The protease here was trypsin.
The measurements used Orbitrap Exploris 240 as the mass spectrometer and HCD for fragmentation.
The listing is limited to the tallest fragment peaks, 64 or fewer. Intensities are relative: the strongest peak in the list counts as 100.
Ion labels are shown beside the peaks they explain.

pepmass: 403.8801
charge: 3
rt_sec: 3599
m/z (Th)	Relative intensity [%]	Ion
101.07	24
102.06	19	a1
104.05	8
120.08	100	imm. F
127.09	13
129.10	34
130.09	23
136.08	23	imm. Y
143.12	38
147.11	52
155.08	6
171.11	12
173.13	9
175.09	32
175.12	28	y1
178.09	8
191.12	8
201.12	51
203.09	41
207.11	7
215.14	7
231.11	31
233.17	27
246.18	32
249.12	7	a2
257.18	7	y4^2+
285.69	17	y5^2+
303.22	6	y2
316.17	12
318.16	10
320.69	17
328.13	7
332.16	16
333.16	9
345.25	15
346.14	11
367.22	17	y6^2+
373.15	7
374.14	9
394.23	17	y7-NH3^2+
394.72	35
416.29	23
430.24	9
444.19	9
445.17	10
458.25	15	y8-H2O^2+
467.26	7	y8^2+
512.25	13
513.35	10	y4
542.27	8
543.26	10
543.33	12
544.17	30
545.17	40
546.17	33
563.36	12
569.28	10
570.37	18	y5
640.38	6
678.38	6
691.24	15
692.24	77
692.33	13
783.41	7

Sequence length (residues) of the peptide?
10 amino acid residues.

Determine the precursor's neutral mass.
(m/z − 1.00728) × 3 = 1208.618 Da.

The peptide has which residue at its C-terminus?
R (arginine).

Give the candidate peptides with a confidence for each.
EFEAYGPIKR
Chance of being right: 98%

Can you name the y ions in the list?
y1, y2, y4, y5, y6 and y8.

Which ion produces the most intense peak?
The ion observed at m/z 120.08 is imm. F. It represents the immonium ion of phenylalanine.

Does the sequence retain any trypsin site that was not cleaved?
Count: 1. Location: after K9.

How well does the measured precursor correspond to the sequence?
Compared with the calculated m/z (403.8803), the error amounts to -0.4 ppm.